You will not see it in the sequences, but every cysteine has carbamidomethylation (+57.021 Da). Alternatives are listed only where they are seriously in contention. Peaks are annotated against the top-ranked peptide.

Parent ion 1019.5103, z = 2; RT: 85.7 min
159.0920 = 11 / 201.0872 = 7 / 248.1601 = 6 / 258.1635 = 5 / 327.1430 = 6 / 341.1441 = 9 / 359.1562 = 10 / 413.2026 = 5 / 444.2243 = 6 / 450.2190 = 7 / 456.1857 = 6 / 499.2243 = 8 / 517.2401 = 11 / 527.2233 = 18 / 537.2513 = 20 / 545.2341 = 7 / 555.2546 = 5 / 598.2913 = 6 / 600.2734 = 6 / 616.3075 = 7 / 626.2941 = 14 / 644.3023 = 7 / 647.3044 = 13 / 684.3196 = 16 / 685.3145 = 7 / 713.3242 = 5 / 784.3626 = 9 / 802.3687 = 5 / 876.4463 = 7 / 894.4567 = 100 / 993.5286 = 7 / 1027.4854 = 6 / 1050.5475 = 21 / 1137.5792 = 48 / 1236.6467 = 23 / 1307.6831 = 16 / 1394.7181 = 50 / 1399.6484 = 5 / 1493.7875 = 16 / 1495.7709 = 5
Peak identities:
ion	m/z
immonium W	159.0920
b2	201.0872
y2	248.1601
b4-H2O	341.1441
b4	359.1562
internal-GTWV	444.2243
y4	450.2190
a5	517.2401
b5-H2O	527.2233
y5	537.2513
b5	545.2341
a6	616.3075
b6-H2O	626.2941
b6	644.3023
internal-PLFSSD	647.3044
y6	684.3196
b7-H2O	713.3242
b8-H2O	784.3626
b8	802.3687
y8-H2O	876.4463
y8	894.4567
y9	993.5286
b11-H2O	1027.4854
y10	1050.5475
y11	1137.5792
y12	1236.6467
y13	1307.6831
y14	1394.7181
y15	1493.7875
Top hit: AEGTWVSAVSGVPLFSSDTK [99%]
Molecular formula: C91H140N22O31; Calculated monoisotopic mass: 2037.0055 Da; Precursor error: +0.3 ppm; Backbone bonds with an ion: 14 of 19; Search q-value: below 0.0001; Organism: Ectocarpus siliculosus; Measured neutral mass: 2037.006 Da

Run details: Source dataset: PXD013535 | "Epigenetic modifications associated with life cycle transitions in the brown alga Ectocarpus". The sample analysed here came from Ectocarpus siliculosus. Sample conditions: strain: Ec32; material: histones from isolated nuclei; extract: acid-extracted histones, SDS-PAGE gel band, protease digest. Proteins were cut into peptides with trypsin. Instrument and fragmentation method: Q Exactive HF-X, HCD.